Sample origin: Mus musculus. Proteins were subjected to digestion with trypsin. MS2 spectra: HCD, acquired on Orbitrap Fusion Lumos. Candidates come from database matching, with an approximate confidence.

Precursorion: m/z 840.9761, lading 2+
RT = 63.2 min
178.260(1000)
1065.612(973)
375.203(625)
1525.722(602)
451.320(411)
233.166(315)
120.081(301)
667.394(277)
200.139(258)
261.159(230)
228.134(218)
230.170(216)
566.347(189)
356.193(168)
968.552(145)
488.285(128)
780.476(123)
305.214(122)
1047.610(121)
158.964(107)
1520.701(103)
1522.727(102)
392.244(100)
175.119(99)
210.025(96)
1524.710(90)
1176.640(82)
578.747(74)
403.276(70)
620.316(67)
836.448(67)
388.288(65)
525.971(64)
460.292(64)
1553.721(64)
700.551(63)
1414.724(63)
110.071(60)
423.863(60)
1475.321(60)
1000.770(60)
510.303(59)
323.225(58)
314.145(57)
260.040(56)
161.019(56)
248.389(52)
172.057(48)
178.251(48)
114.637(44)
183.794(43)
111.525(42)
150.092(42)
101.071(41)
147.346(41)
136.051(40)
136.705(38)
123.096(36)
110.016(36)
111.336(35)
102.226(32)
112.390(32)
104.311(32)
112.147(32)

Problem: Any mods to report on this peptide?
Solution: Yes, modified as follows: a TMTpro tag on K12.

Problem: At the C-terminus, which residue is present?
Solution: Residue: lysine (K).

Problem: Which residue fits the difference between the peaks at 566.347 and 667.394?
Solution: A gap of 101.047 fits threonine (T), residue mass 101.048.

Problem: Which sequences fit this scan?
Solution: FINLQPSTLTDK[TMTpro] [0.99]

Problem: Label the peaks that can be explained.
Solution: y7 (1065.612), b3 (375.203), y1 (451.320), a2 (233.166), Imm-F (120.081), y3 (667.394), int IN-CO (200.139), b2 (261.159), int IN (228.134), y2 (566.347), int NLQ (356.193), y6 (968.552), b4 (488.285), y4 (780.476), cleaved tag (305.214), y7-H2O (1047.610), y8-NH3 (1176.640), a4 (460.292), Imm-Q (101.071)

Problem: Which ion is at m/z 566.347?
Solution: Peak at m/z 566.347, assigned y2: the last 2 residues (DK), charge 1+.